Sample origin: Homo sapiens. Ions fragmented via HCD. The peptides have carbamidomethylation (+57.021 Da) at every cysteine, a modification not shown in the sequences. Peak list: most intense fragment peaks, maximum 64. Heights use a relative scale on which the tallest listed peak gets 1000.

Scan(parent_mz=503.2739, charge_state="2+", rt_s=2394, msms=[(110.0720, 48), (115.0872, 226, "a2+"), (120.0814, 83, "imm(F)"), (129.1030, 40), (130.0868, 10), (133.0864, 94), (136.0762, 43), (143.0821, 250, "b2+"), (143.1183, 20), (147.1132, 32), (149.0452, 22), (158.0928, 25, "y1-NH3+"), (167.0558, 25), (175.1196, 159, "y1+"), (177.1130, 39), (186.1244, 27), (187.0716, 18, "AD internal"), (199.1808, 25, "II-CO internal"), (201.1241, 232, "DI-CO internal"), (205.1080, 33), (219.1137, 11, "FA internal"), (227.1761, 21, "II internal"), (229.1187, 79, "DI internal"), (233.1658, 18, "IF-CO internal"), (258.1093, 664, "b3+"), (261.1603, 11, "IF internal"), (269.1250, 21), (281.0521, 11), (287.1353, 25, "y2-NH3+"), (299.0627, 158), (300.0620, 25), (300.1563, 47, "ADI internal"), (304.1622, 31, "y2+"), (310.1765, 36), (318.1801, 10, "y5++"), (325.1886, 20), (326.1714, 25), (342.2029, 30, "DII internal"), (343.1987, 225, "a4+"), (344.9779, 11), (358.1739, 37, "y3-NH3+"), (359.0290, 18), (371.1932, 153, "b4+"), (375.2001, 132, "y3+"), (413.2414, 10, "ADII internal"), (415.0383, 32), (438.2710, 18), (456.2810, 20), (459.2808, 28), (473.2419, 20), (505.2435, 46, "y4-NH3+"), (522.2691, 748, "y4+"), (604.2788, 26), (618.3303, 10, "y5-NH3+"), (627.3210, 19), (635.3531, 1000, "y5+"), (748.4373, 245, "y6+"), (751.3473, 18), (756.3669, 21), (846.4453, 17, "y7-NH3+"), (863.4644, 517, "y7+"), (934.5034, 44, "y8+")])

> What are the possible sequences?
AADIIFAER, probability 99%

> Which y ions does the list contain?
y1, y2, y3, y4, y5, y6, y7 and y8.